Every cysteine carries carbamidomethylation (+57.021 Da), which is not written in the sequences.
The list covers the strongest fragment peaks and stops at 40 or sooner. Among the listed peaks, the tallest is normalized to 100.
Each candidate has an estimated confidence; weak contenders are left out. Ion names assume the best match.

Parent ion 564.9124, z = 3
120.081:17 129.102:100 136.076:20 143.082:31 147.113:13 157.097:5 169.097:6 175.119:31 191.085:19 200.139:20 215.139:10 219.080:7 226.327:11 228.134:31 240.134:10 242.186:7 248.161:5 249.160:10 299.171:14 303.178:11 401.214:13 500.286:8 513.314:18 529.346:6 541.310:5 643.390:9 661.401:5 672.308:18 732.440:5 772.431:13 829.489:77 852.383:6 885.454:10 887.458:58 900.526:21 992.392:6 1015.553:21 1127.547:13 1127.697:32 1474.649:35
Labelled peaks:
136.076: immonium Y
175.119: y1
191.085: a2
219.080: b2
401.214: y3
672.308: y11^2+
992.392: b9
1474.649: y12
Rank 1: SMMGDREGQHYPER
Confidence: 90%
Modifications: none | Calculated monoisotopic mass: 1691.7144 Da | Error: +0.6 ppm | Matched intensity: 20% | Protein match: Scaffold attachment factor B1 (Safb, O88453) | Location: 794-807 | Taxon: Rattus norvegicus | Measured neutral mass: 1691.715 Da | Residues the ladder does not order: S1-M2, G4-Q9, H10-Y11, P12-E13

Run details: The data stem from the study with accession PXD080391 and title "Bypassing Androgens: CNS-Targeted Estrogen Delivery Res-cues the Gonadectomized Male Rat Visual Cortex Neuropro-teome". Sampled organism(s): Rattus norvegicus. Sample details: strain: Brown Norway; material: visual cortex; treatment: orchiectomy. Protease used: trypsin. These spectra were measured on Orbitrap Exploris 480.